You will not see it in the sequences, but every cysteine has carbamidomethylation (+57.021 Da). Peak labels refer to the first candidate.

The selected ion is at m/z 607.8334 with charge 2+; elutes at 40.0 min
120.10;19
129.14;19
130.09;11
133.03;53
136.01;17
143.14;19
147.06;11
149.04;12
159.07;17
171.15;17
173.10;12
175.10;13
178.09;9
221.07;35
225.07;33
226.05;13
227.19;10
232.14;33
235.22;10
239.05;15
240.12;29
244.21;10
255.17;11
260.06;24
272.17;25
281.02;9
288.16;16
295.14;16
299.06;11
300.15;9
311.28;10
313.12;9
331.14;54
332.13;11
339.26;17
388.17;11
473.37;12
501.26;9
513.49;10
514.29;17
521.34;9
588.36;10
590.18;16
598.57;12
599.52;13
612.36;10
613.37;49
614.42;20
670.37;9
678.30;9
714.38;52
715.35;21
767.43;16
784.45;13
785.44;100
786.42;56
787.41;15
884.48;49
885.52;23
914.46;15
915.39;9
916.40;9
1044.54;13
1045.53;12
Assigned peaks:
y1 +R: 175.10
y2 +L: 288.16
y5 +PVQ[Deamidated]: 613.37
y6 +T: 714.38
y7 +A: 785.44
y8 +V: 884.48
y9 +C: 1044.54
b2 +GL: 171.15
b3 +C: 331.14
b5 +VA: 501.26
y7-H2O: 767.43
b3-H2O: 313.12
a2: 143.14
y5 M+1: 614.42
y6 M+1: 715.35
y7 M+1: 786.42
y8 M+1: 885.52
Assignment: GLCVATPVQ[Deamidated]LR [highly likely, 95%]
Mods: deamidation on Q9 | Elemental formula: C52H91N15O16S | Precursor error: +2.8 ppm | Explained intensity: 43% | Bond coverage: 7 of 10 | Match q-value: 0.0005 | Order not fixed by the main ion series: G1-L2, P7-Q9

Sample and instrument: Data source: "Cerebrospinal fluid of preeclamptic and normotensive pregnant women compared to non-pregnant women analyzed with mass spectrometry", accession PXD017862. organism=Homo sapiens. Sample details: material: cerebrospinal fluid; clinical group: non-pregnant. The digest was prepared with trypsin. Mass spectrometer: Orbitrap Fusion Lumos. Fragmentation method: HCD. Fragment tolerance: 0.5 m/z.